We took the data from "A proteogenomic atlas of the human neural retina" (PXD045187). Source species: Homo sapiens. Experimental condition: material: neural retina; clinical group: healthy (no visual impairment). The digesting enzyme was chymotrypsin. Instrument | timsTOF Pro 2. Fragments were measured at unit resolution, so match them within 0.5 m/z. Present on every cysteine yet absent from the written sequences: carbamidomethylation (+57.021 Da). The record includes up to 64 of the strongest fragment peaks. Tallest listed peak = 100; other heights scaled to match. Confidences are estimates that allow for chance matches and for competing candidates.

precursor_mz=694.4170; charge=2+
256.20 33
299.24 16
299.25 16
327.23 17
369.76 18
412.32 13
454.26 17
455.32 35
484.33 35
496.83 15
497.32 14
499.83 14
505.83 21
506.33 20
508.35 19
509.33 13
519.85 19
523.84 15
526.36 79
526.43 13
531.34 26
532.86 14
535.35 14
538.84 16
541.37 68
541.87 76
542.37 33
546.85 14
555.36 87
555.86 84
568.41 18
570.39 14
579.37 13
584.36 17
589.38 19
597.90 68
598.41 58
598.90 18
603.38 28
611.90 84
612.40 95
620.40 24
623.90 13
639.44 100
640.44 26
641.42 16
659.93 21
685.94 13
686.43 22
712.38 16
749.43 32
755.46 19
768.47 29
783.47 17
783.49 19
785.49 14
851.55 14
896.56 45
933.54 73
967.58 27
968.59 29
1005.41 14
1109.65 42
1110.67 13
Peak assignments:
* 620.40 = y5+
* 749.43 = y6+ +E
* 933.54 = y8+ +AI
* 531.34 = y9++ +K
* 256.20 = b3+ +AAL
* 327.23 = b4+ +A
* 455.32 = b5+ +K
* 526.36 = b6+ +A
* 639.44 = b7+ +I
* 768.47 = b8+ +E
* 896.56 = b9+ +K
* 1109.65 = b11+ +NV
* 555.36 = b11++
* 611.90 = b12++ +L
* 603.38 = y5-NH3+
* 508.35 = b6-H2O+
* 299.24 = a4+
* 640.44 = b7+ isotope
* 1110.67 = b11+ isotope
Interpretation: AALAKAIEKNVLF [confident]
Intensity explained: 42%
Backbone bonds with an ion: 9 of 12
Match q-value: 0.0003
Protein match: cAMP-dependent protein kinase type I-alpha regulatory subunit (PRKAR1A, P10644)
Position in protein: 126-138
Taxon: Homo sapiens
Neutral mass: 1386.819 Da
Residues whose order the peaks leave open: A1-L3, N10-V11